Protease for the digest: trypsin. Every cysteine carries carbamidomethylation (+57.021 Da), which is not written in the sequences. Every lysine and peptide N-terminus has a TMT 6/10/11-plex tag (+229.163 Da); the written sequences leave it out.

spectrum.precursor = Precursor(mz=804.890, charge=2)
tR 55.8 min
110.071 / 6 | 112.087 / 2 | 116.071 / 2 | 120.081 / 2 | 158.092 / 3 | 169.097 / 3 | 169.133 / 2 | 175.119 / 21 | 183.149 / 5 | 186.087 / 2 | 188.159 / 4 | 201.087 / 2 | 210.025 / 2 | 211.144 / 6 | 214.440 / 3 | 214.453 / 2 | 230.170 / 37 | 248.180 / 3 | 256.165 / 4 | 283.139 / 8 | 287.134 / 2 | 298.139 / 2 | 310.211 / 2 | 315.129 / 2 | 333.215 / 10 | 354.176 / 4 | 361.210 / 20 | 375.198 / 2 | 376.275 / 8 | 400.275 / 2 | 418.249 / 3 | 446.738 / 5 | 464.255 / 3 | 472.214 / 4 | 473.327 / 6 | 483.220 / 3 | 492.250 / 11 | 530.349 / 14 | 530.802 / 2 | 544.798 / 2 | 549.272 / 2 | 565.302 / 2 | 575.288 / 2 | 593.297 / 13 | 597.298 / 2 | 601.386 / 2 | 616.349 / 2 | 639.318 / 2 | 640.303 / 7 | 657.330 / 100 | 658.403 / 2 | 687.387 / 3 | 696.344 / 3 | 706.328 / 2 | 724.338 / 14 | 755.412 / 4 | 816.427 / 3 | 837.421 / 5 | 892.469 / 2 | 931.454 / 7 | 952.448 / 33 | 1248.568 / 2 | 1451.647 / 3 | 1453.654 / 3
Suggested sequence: MMTMLDPANAER
Conf.: secure
Chemical formula: C63[13C]4H114N17[15N]O21S3
Calculated mass: 1607.7673 Da
Matched intensity: 72%
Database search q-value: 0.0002
Neutral mass: 1607.765 Da
Explained peaks: imm R-NH3 112.087; y1-NH3 158.092; PA internal 169.097; y1 175.119; AN internal 186.087; AE internal 201.087; cleaved tag 230.170; PAN internal 283.139; y2-NH3 287.134; NAE internal 315.129; a1 333.215; PANA internal 354.176; b1 361.210; y3 375.198; a2 464.255; y4-NH3 472.214; PANAE internal 483.220; b2 492.250; a3 565.302; b3-H2O 575.288; b3 593.297; y6-H2O 639.318; y6-NH3 640.303; y6 657.330; a4 696.344; b4-H2O 706.328; b4 724.338; b5 837.421; b6 952.448; y11 1248.568